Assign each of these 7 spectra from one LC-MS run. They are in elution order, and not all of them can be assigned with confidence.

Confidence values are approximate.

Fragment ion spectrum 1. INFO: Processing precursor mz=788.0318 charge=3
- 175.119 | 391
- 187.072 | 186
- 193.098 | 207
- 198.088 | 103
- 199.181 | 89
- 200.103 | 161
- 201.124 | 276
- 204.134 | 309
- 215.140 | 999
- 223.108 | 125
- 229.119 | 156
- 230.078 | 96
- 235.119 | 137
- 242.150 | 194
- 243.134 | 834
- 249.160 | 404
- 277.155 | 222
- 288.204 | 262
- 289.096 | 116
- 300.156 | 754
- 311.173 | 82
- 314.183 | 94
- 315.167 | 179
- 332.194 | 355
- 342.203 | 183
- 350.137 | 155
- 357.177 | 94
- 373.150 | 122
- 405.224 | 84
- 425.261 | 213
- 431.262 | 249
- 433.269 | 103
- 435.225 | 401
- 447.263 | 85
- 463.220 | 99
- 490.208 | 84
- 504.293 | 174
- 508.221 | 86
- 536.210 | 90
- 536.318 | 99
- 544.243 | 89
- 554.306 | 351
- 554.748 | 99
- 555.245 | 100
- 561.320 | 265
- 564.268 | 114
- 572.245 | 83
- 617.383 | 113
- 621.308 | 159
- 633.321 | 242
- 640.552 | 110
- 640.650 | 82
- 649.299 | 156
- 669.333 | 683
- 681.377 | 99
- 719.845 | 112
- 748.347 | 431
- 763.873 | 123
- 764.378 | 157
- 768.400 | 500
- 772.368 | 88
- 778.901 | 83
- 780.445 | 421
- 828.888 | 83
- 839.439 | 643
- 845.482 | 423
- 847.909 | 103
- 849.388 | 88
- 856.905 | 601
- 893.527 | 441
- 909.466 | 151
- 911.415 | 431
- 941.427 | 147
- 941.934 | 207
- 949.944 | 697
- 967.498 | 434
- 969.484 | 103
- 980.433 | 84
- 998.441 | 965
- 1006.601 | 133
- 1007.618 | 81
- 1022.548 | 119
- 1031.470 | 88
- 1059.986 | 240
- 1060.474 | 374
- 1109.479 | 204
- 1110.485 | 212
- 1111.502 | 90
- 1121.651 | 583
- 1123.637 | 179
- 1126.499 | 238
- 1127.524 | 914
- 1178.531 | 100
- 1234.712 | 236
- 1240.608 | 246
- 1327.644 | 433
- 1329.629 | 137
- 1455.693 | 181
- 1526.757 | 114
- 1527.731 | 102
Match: LEGYWGEAQSLC[Carbamidomethyl]QAVDEHLR at M+1
Conf.: 0.90
Could also be: -
Elemental formula: C102H153N29O34S
Theoretical neutral mass: 2360.0855 Da
Intensity explained: 50%
Source protein: Neurabin-2 (Ppp1r9b, Q6R891)
Protein's organism: Mus musculus
Measured neutral mass: 2361.074 Da (M+1 peak)
Ion assignments: 175.119 y1; 187.072 int. EG; 200.103 int. AQ; 201.124 int. SL; 215.140 a2; 243.134 b2; 288.204 y2; 289.096 int. C[Carbamidomethyl]Q; 300.156 b3; 350.137 int. EGY; 373.150 int. WGE; 425.261 y3; 435.225 a4; 463.220 b4; 554.306 y4; 564.268 y9++; 621.308 a5; 649.299 b5; 669.333 y5; 719.845 y12-NH3++; 763.873 y13++; 764.378 y13++ iso1; 768.400 y6; 839.439 y7; 856.905 y15++; 941.427 y16-NH3++; 941.934 y16-NH3++ iso1; 949.944 y16++; 967.498 y8; 1031.470 y17++; 1059.986 y18++; 1127.524 y9; 1240.608 y10; 1327.644 y11; 1455.693 y12

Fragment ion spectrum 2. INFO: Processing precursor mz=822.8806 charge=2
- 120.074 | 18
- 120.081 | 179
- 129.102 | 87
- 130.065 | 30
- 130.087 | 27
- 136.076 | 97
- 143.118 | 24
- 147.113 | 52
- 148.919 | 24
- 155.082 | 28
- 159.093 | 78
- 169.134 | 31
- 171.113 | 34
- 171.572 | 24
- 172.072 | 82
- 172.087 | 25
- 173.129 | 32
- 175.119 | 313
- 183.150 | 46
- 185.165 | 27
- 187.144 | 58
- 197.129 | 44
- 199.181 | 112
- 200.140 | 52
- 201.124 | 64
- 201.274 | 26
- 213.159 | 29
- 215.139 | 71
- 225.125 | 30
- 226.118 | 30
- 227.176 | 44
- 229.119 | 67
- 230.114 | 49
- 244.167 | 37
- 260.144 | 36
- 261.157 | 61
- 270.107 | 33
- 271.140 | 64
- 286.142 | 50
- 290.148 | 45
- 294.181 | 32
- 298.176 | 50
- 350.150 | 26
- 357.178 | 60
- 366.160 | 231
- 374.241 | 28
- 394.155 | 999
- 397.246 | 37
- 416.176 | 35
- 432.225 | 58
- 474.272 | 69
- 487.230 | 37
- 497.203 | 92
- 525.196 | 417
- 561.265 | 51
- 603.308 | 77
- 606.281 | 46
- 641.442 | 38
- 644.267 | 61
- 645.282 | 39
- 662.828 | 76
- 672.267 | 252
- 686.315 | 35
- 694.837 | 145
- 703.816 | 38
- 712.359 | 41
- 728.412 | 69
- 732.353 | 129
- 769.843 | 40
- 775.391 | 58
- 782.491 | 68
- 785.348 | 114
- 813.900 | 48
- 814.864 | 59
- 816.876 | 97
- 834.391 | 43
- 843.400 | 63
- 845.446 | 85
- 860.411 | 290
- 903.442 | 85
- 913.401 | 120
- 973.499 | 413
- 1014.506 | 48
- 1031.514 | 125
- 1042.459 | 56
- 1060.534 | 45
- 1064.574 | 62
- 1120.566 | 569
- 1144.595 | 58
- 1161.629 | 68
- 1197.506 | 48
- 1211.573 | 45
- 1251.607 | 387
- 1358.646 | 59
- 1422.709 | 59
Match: C[Pyro-carbamidomethyl]LHMFLQEEAIDR
Conf.: 0.75
Could also be: -
Measured neutral mass: 1643.747 Da
Ion assignments: 120.081 imm(F); 175.119 y1; 201.124 int. ID-CO; 229.119 int. ID; 290.148 y2; 366.160 a3; 394.155 b3; 416.176 int. HMF; 474.272 y4; 497.203 a4; 525.196 b4; 603.308 y5; 644.267 a5; 672.267 b5; 686.315 y11-NH3++; 694.837 y11++; 732.353 y6; 785.348 b6; 860.411 y7; 913.401 b7; 973.499 y8; 1042.459 b8; 1120.566 y9; 1251.607 y10

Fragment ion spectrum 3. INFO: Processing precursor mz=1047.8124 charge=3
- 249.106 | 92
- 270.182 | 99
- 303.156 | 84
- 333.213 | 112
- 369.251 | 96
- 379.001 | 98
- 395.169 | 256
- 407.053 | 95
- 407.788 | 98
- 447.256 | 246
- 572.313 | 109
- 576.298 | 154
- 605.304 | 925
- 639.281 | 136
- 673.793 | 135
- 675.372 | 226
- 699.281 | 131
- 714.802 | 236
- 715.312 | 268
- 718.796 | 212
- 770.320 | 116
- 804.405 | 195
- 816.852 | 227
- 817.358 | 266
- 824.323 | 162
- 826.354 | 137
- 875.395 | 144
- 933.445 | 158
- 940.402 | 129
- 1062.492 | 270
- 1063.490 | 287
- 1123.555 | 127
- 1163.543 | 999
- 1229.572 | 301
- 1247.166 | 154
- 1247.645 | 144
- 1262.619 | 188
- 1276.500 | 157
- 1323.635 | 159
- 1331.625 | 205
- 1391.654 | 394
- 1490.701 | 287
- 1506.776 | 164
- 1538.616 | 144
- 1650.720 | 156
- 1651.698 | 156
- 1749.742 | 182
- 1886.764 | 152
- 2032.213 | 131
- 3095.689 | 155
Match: HGAEPLPSEDEN[Deamidated]C[Carbamidomethyl]TLVEVTEEEVENSVK
Conf.: 0.75
Could also be: HGAEPLPSEDENC[Carbamidomethyl]TLVEVTEEEVENSVK at M+1 (confidence 0.10)
Either deamidation, or the instrument picked a heavier isotope.
Source protein: Calcium/calmodulin-dependent protein kinase kinase 2 (Camkk2, Q8C078)
Protein's organism: Mus musculus
Measured neutral mass: 3140.415 Da
Ion assignments (first sequence): 303.156 b6++; 333.213 y3; 395.169 b4; 447.256 y4; 576.298 y5; 605.304 b6; 675.372 y6; 804.405 y7; 817.358 b15-H2O++; 826.354 b15++; 933.445 y8; 940.402 b17++; 1062.492 y9; 1063.490 y9 iso1; 1163.543 y10; 1262.619 y11; 1391.654 y12; 1490.701 y13; 1538.616 b14; 1651.698 b15

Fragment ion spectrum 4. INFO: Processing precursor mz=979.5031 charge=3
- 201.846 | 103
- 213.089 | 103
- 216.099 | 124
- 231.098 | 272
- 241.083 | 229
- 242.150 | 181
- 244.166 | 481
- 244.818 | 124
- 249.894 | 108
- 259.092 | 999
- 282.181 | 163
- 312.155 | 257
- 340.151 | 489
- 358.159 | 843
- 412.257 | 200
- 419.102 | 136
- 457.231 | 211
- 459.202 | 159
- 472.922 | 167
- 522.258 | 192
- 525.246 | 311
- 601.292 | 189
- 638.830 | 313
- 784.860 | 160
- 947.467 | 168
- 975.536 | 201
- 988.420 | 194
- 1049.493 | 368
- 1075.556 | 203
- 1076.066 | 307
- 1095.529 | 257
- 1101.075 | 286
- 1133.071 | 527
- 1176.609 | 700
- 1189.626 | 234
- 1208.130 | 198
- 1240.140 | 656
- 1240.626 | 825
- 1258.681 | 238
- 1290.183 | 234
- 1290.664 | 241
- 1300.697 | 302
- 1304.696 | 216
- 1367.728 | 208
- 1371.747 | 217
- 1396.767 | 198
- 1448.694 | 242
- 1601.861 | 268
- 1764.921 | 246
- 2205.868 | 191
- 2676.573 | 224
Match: EEVVTIDTWM[Oxidation]QGLLKPTC[Carbamidomethyl]LYGQLPK at M+1
Conf.: 0.90
Could also be: -
Elemental formula: C132H211N31O40S2
Theoretical neutral mass: 2934.4871 Da
Intensity explained: 48%
Measured neutral mass: 2935.487 Da (M+1 peak)
Ion assignments: 231.098 a2; 241.083 b2-H2O; 242.150 int. QL; 244.166 y2; 259.092 b2; 340.151 b3-H2O; 358.159 b3; 412.257 int. QGLL; 457.231 b4; 1075.556 y18++; 1076.066 y18++ iso1; 1101.075 y19-CH4SO++; 1133.071 y19++; 1176.609 y10; 1189.626 y20++; 1240.140 y21++; 1304.696 y11

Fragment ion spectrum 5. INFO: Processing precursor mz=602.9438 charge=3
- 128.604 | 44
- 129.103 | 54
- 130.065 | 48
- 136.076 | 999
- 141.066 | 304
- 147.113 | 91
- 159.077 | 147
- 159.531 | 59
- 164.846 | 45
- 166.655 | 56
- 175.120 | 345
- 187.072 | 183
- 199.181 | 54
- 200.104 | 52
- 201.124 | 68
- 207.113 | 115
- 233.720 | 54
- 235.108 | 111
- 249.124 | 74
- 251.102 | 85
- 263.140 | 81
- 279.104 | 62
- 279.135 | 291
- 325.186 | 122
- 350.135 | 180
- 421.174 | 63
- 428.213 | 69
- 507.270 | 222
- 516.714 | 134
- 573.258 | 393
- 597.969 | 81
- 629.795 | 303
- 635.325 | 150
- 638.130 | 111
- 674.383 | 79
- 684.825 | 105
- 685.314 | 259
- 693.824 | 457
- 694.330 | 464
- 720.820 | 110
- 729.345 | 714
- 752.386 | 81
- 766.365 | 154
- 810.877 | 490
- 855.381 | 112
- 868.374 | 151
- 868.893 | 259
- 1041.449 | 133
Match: ADYAQLLEDMQNAFR, carrying a sodium ion in place of a proton (+21.982 Da) at an undetermined site
Conf.: 0.90
Could also be: -
Source protein: V-type proton ATPase catalytic subunit A (Atp6v1a, P50516)
Protein's organism: Mus musculus
Measured neutral mass: 1805.810 Da
Ion assignments: 136.076 imm(Y); 159.077 a2; 175.120 y1; 187.072 b2; 200.104 int. AQ; 207.113 int. YA-CO; 235.108 int. YA; 350.135 b3; 421.174 b4; 507.270 y4; 516.714 y8++; 573.258 y9++; 629.795 y10++; 635.325 y5; 684.825 y11-H2O++; 685.314 y11-NH3++; 693.824 y11++; 694.330 y11++ iso1; 720.820 y12-NH3++; 729.345 y12++; 766.365 y6; 810.877 y13++; 1041.449 b9

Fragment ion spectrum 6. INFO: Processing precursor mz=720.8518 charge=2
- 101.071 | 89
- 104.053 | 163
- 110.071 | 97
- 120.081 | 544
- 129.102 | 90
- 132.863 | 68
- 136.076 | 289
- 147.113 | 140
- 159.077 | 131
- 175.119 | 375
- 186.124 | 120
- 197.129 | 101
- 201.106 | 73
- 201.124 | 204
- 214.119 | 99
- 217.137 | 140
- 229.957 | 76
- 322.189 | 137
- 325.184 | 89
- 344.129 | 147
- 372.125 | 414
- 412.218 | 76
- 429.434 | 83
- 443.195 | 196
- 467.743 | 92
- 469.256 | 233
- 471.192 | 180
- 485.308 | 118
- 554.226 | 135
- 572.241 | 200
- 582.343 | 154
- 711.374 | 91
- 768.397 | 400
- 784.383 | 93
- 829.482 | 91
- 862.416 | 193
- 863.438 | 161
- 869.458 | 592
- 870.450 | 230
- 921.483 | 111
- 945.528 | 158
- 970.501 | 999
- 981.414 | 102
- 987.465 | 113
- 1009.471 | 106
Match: C[Pyro-carbamidomethyl]DLVTTGELFFR
Conf.: 0.70
Could also be: -
Measured neutral mass: 1439.689 Da
Ion assignments: 120.081 imm(F); 159.077 int. TG; 175.119 y1; 201.124 int. VT; 322.189 y2; 344.129 a3; 372.125 b3; 443.195 a4; 469.256 y3; 471.192 b4; 554.226 b5-H2O; 572.241 b5; 582.343 y4; 711.374 y5; 768.397 y6; 869.458 y7; 970.501 y8

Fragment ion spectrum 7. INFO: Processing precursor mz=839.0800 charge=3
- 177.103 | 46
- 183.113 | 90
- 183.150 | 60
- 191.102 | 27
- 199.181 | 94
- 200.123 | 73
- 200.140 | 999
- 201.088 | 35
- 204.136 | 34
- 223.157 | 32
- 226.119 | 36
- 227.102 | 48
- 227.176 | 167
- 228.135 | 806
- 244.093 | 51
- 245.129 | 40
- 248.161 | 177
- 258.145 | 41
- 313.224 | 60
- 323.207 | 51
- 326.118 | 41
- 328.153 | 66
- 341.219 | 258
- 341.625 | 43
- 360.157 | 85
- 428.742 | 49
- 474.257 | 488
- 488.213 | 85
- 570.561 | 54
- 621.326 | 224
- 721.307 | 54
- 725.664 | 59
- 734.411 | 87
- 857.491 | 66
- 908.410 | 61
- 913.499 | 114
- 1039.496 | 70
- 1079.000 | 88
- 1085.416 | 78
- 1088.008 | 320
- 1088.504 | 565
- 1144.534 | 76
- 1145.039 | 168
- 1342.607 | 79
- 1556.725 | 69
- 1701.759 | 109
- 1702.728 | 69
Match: NIIPFDQMTIDDLNEIFPETK, carrying a sodium ion in place of a proton (+21.982 Da) at an undetermined site
Conf.: 0.40
Could also be: -
Measured neutral mass: 2514.218 Da
Ion assignments: 199.181 int. II-CO; 200.140 a2; 227.102 int. PE; 227.176 int. II; 228.135 b2; 244.093 int. DQ; 245.129 int. PF; 248.161 y2; 313.224 a3; 323.207 b3-H2O; 328.153 int. PET; 341.219 b3; 360.157 int. PFD; 474.257 y4; 488.213 int. PFDQ; 621.326 y5; 734.411 y6; 1079.000 y18-H2O++; 1088.008 y18++; 1088.504 y18++ iso1; 1144.534 y19++; 1145.039 y19++ iso1; 1342.607 y11

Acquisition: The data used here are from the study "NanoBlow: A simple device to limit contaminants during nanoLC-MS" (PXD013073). The sample was sourced from Mus musculus. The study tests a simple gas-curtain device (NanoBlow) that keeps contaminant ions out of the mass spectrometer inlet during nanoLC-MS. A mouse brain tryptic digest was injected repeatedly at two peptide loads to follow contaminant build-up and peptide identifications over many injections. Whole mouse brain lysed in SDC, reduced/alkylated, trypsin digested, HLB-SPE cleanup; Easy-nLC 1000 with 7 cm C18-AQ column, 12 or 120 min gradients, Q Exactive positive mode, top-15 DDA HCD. Protease for the digest: trypsin. The measurements used Q Exactive as the mass spectrometer and HCD for fragmentation.